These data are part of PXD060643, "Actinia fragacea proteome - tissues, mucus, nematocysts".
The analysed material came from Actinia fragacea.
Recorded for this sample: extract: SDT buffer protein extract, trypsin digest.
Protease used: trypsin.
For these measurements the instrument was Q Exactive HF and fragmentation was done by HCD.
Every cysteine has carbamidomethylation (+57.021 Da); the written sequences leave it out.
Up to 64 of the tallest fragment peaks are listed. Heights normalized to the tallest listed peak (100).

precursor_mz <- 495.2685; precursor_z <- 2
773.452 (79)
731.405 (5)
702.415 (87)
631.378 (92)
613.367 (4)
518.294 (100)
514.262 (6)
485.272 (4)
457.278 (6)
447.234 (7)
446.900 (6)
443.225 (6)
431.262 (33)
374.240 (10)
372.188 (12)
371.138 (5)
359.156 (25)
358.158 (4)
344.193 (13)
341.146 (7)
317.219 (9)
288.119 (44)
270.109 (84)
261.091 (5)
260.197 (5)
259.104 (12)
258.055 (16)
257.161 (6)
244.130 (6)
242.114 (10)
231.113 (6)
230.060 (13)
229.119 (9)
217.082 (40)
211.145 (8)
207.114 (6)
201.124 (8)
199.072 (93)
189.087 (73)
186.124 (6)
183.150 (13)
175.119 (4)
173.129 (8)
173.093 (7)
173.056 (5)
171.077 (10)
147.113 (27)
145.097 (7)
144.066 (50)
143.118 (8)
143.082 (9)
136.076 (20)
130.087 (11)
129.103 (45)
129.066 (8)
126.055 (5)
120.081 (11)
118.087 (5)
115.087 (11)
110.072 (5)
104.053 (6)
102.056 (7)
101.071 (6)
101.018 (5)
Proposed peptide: DTAALSGGGIK
Confidence in the match: 0.99
Not ruled out: none in contention
Calculated monoisotopic mass: 988.5189 Da; Error: +3.6 ppm; Backbone bonds with an ion: 9 of 10; From protein: Sorting nexin-2 (LOC116297462, A0A6P8IA27); Location: 246-256; Precursor neutral mass: 988.522 Da; Order taken from the database: D1-T2
Fragment matches: 115.087 = int(AA-CO); 129.103 = y1-H2O; 130.087 = y1-NH3; 143.082 = int(AA); 145.097 = int(TA-CO); 147.113 = y1; 173.093 = int(TA); 173.129 = int(LS-CO); 189.087 = a2; 199.072 = b2-H2O; 201.124 = int(LS); 217.082 = b2; 244.130 = int(TAA); 259.104 = int(SGGG); 260.197 = y2; 270.109 = b3-H2O; 288.119 = b3; 317.219 = y3; 341.146 = b4-H2O; 359.156 = b4; 374.240 = y4; 431.262 = y5; 518.294 = y6; 613.367 = y7-H2O; 631.378 = y7; 702.415 = y8; 773.452 = y9